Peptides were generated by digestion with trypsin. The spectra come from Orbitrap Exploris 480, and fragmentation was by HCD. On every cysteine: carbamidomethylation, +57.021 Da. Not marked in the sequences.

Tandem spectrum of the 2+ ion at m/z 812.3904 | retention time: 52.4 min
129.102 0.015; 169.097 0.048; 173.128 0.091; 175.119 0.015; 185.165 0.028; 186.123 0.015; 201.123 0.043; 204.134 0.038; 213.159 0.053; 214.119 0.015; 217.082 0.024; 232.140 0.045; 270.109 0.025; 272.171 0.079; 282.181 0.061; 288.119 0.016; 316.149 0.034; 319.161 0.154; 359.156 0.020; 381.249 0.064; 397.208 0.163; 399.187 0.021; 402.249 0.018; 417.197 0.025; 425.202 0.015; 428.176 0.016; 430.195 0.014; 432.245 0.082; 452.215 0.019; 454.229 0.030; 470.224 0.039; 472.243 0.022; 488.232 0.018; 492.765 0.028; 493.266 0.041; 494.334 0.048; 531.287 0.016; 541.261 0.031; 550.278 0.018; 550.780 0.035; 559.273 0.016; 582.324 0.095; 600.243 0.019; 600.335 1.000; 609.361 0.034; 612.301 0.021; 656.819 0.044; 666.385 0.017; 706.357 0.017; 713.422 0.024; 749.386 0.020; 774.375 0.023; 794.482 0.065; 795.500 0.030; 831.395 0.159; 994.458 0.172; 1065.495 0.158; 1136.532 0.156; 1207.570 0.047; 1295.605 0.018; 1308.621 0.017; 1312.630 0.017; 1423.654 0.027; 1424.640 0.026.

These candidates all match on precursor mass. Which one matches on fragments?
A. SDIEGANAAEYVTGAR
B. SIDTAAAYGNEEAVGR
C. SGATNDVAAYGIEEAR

Choice B, SIDTAAAYGNEEAVGR. b and y ions matched: 3 for A, 17 for B and 1 for C.

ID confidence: 90%
Matched peaks: y1 at 175.119; y2 at 232.140; y4 at 402.249; y5 at 531.287; y7 at 774.375; y8 at 831.395; y9 at 994.458; y10 at 1065.495; y11 at 1136.532; y12 at 1207.570; y13 at 1308.621; y14 at 1423.654; b2 at 201.123; b3 at 316.149; b4 at 417.197; b5 at 488.232; b6 at 559.273; b4-H2O at 399.187; b5-H2O at 470.224; b6-H2O at 541.261; b7-H2O at 612.301; a2 at 173.128; AAA internal at 214.119; DTA-H2O internal at 270.109; DTA internal at 288.119; DTAA internal at 359.156